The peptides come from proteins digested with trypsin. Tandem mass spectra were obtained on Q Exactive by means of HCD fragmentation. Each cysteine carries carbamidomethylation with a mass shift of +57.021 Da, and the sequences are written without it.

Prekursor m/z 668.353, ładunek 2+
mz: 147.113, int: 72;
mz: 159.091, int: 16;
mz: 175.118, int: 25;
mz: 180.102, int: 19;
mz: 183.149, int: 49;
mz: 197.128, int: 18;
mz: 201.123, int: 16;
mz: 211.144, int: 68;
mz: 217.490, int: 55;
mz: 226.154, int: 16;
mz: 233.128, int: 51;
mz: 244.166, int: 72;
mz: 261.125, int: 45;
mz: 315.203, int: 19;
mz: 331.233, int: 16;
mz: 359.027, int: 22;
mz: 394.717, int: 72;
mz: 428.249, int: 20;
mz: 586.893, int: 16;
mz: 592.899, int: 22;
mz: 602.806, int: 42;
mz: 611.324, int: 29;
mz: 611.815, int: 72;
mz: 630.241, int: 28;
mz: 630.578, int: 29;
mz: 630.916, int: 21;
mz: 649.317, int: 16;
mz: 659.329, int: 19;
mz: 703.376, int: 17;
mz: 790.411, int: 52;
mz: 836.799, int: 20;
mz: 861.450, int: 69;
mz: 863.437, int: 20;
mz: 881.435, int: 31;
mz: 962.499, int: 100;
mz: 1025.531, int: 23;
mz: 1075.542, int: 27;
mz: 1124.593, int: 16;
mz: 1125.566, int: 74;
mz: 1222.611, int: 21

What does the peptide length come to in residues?
Residues: 13.

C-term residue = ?
It is lysine (K).

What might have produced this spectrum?
LPYTASSGLMAPK, confident

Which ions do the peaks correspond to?
147.11 [y1] | 183.15 [a2] | 211.14 [b2] | 226.15 [y2-H2O] | 233.13 [internal-PY-CO] | 244.17 [y2] | 261.13 [internal-PY] | 315.20 [y3] | 602.81 [y12-H2O^2+] | 611.82 [y12^2+] | 703.38 [y7] | 790.41 [y8] | 861.45 [y9] | 962.50 [y10] | 1125.57 [y11] | 1222.61 [y12]

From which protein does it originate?
V-type proton ATPase subunit S1 (ATP6AP1, P40682), residues 178 to 190.

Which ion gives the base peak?
The signal at m/z 962.499 is annotated y10: the last 10 residues (TASSGLMAPK), charge 1+.